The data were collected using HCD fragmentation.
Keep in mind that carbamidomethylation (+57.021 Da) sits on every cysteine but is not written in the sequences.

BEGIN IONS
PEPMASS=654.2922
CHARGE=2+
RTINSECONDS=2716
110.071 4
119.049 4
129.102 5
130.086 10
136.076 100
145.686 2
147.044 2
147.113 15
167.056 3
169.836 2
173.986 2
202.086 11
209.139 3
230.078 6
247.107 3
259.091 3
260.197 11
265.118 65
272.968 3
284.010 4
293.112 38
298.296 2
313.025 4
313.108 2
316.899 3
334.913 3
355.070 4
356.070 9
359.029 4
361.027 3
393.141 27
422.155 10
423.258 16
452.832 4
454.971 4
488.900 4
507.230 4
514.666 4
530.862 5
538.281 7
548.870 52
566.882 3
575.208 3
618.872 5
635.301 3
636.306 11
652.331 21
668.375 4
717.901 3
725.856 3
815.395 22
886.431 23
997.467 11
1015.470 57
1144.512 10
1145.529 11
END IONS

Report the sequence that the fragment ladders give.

Precursor (2+) at m/z 654.2922: neutral mass 1306.570 Da.

y series, C-terminal end first, starting from the mass of water plus a proton (19.018):
y1 147.113: +128.095 = K
y2 260.197: +113.084 = L/I
y3 423.258: +163.061 = Y
y4 538.281: +115.023 = D
y5 652.331: +114.050 = N
y6 815.395: +163.064 = Y
y7 886.431: +71.036 = A
y8 1015.470: +129.039 = E
y9 1144.512: +129.042 = E
Last y -> MH+ (whole peptide): 163.07 = Y

b ladder, read from the N-terminal end, beginning with a proton (1.007):
b2 293.112: +292.105 = perhaps E + Y (order unknown)
b3 422.155: +129.043 = E

The peptide assignment is YEEAYNDYLK, for which the calculated mass is 1306.572 Da. The masses do not tell L from I, so that choice is not read from the ladders.

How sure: confident, 99%
Peak assignments: y1-H2O 129.10, y1-NH3 130.09, imm(Y) 136.08, y1 147.11, internal ND 230.08, internal EE 259.09, y2 260.20, a2 265.12, b2 293.11, internal YND 393.14, b3 422.16, y3 423.26, y4 538.28, y5-NH3 635.30, y5 652.33, y6 815.40, y7 886.43, y8-H2O 997.47, y8 1015.47, y9 1144.51